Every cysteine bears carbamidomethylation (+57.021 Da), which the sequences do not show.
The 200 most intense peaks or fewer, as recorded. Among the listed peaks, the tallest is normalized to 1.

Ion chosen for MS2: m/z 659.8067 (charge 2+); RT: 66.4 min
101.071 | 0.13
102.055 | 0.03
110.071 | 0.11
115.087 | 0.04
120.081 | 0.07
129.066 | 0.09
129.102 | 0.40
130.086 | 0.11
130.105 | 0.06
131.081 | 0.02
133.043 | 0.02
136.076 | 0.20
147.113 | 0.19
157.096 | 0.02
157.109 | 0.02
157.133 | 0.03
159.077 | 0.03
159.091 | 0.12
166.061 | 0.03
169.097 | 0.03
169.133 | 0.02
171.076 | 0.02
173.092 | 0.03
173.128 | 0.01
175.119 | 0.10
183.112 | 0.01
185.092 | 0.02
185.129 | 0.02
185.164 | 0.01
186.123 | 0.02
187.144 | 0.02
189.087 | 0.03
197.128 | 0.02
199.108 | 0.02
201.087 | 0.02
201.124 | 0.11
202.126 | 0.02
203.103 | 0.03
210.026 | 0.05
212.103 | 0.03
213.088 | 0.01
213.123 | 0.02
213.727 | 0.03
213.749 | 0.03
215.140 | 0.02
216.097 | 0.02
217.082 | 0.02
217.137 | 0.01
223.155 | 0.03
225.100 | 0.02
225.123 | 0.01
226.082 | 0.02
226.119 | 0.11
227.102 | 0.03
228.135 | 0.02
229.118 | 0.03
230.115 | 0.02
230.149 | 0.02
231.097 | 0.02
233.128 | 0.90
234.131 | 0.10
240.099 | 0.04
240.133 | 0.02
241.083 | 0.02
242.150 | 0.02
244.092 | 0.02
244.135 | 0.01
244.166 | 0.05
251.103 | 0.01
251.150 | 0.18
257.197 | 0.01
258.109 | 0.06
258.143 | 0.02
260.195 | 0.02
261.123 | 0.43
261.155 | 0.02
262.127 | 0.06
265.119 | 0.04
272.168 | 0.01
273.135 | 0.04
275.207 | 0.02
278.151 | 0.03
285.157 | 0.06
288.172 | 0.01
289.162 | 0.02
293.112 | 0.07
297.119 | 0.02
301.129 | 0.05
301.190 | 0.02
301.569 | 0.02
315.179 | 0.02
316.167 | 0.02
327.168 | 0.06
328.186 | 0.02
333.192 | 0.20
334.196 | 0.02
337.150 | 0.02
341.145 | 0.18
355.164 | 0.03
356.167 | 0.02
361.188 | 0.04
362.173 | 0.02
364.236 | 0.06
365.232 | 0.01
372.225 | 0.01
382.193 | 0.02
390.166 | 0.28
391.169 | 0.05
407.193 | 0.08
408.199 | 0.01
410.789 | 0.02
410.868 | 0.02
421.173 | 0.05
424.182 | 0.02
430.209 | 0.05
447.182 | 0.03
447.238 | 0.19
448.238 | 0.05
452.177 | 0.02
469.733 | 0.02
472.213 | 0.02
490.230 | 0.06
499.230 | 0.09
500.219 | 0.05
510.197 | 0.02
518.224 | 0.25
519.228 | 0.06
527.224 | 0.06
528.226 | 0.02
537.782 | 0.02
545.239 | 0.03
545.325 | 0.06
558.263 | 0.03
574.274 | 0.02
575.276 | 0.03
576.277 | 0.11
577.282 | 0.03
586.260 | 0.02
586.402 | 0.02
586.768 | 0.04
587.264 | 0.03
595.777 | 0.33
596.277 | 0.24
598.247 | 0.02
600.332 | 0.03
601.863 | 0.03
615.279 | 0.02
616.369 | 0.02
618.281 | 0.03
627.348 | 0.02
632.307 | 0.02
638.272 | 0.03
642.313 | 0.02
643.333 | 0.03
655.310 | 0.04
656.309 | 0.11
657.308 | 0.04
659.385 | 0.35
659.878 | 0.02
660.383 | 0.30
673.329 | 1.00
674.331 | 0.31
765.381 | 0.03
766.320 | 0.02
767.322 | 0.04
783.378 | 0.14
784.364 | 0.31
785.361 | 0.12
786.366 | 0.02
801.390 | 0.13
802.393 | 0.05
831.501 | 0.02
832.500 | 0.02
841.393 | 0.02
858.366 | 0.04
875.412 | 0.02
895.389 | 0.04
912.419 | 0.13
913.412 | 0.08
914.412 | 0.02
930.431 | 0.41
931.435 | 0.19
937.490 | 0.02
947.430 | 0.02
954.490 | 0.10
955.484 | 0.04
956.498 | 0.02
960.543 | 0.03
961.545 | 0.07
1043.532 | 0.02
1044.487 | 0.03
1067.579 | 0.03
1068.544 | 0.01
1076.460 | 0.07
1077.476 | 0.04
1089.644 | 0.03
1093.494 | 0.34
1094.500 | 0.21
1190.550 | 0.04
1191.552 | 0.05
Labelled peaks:
y1: 147.11
y2: 333.19
y3: 447.24
y4: 576.28
y5: 673.33
y6: 801.39
y7: 930.43
y8: 1093.49
y9: 1190.55
y9^2: 595.78
b2: 129.07
b3: 226.12
b5: 518.22
y1-18: 129.10
y1-17: 130.09
y2-18: 315.18
y2-17: 316.17
y3-17: 430.21
y4-18: 558.26
y5-17: 656.31
y6-18: 783.38
y6-17: 784.36
y7-18: 912.42
y8-17: 1076.46
y9-18^2: 586.77
b5-18: 500.22
a2: 101.07
a5: 490.23
int AP: 169.10
int PE-28: 199.11
int EN-28: 216.10
int EN-18: 226.08
int PE: 227.10
int EQ-28: 230.12
int PY-28: 233.13
int EQ-18: 240.10
int EN: 244.09
int EQ: 258.11
int PY: 261.12
int YE-28: 265.12
int NW-28: 273.14
int YE: 293.11
int NW: 301.13
int EQP-18: 337.15
int PEN: 341.15
int EQP: 355.16
int PYE: 390.17
int YEQ: 421.17
int PENW: 527.22
int PYEQP: 615.28
immonium E: 102.06
immonium Y: 136.08
immonium W: 159.09
y1-18 iso1: 130.11
int PY-28 iso1: 234.13
int PY iso1: 262.13
y2 iso1: 334.20
int PYE iso1: 391.17
y3 iso1: 448.24
b5 iso1: 519.23
int PENW iso1: 528.23
y4 iso1: 577.28
y9^2 iso1: 596.28
y5-17 iso1: 657.31
y5 iso1: 674.33
y6-17 iso1: 785.36
y6-17 iso2: 786.37
y6 iso1: 802.39
y7 iso1: 931.44
y8 iso1: 1094.50
y9 iso1: 1191.55
Best candidate: GAPYEQPENWK, probability 99%
PTMs: none
Formula: C60H83N15O19
Calculated monoisotopic mass: 1317.5990 Da
Precursor mass error: -0.1 ppm
Backbone bonds with an ion: 9 of 10
Measured neutral mass: 1317.599 Da
Residues the ladder does not order: G1-A2

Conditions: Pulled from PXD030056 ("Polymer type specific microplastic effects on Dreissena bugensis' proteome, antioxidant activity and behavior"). Organism(s): Dreissena rostriformis bugensis. Experimental condition: material: digestive gland. Proteins were subjected to digestion with trypsin. The instrument in this experiment was Q Exactive HF-X.